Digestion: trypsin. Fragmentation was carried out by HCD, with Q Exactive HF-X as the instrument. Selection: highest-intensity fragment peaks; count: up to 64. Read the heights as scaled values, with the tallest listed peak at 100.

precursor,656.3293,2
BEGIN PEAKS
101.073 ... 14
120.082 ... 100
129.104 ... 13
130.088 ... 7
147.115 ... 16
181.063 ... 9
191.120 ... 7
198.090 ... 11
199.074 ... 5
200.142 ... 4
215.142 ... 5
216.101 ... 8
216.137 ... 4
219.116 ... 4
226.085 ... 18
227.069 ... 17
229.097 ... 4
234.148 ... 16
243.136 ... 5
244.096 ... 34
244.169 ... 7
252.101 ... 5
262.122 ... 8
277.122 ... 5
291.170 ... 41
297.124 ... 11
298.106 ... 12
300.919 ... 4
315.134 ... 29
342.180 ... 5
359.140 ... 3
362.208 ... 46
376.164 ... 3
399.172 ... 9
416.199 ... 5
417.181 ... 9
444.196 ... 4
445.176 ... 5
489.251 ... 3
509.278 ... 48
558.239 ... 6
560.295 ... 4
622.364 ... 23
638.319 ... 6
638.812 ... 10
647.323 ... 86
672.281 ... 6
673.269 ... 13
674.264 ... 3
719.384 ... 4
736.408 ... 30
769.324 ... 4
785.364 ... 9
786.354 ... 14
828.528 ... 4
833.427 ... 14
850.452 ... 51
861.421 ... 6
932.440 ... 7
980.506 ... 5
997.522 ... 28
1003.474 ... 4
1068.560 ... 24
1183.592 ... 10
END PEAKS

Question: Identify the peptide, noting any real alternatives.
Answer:
1) QDAFNNLFAGSK - 0.99

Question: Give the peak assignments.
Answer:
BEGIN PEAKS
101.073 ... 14 a1+
120.082 ... 100 imm F
129.104 ... 13 y1-H2O+
130.088 ... 7 y1-NH3+
147.115 ... 16 y1+
181.063 ... 9 unassigned
191.120 ... 7 AF-CO internal
198.090 ... 11 unassigned
199.074 ... 5 unassigned
200.142 ... 4 unassigned
215.142 ... 5 unassigned
216.101 ... 8 a2+
216.137 ... 4 y2-H2O+
219.116 ... 4 AF internal
226.085 ... 18 b2-H2O+
227.069 ... 17 b2-NH3+
229.097 ... 4 NN internal
234.148 ... 16 y2+
243.136 ... 5 unassigned
244.096 ... 34 b2+
244.169 ... 7 unassigned
252.101 ... 5 unassigned
262.122 ... 8 FN internal
277.122 ... 5 unassigned
291.170 ... 41 y3+
297.124 ... 11 b3-H2O+
298.106 ... 12 b3-NH3+
300.919 ... 4 unassigned
315.134 ... 29 b3+
342.180 ... 5 NNL internal
359.140 ... 3 unassigned
362.208 ... 46 y4+
376.164 ... 3 FNN internal
399.172 ... 9 unassigned
416.199 ... 5 unassigned
417.181 ... 9 unassigned
444.196 ... 4 b4-H2O+
445.176 ... 5 b4-NH3+
489.251 ... 3 FNNL internal
509.278 ... 48 y5+
558.239 ... 6 b5-H2O+
560.295 ... 4 unassigned
622.364 ... 23 y6+
638.319 ... 6 unassigned
638.812 ... 10 unassigned
647.323 ... 86 precursor-H2O++
672.281 ... 6 b6-H2O+
673.269 ... 13 b6-NH3+
674.264 ... 3 unassigned
719.384 ... 4 y7-NH3+
736.408 ... 30 y7+
769.324 ... 4 unassigned
785.364 ... 9 b7-H2O+
786.354 ... 14 b7-NH3+
828.528 ... 4 unassigned
833.427 ... 14 y8-NH3+
850.452 ... 51 y8+
861.421 ... 6 unassigned
932.440 ... 7 b8-H2O+
980.506 ... 5 unassigned
997.522 ... 28 y9+
1003.474 ... 4 b9-H2O+
1068.560 ... 24 y10+
1183.592 ... 10 y11+
END PEAKS

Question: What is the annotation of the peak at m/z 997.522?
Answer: The ion y9+ gives the peak at m/z 997.522; it corresponds to the last 9 residues (FNNLFAGSK), charge 1+.

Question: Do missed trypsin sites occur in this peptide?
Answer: None.

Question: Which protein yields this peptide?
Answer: Thymidine kinase (tdk, A0AB35G1E4, Leuconostoc gelidum), residues 117 to 128 (shared; other genes: 1).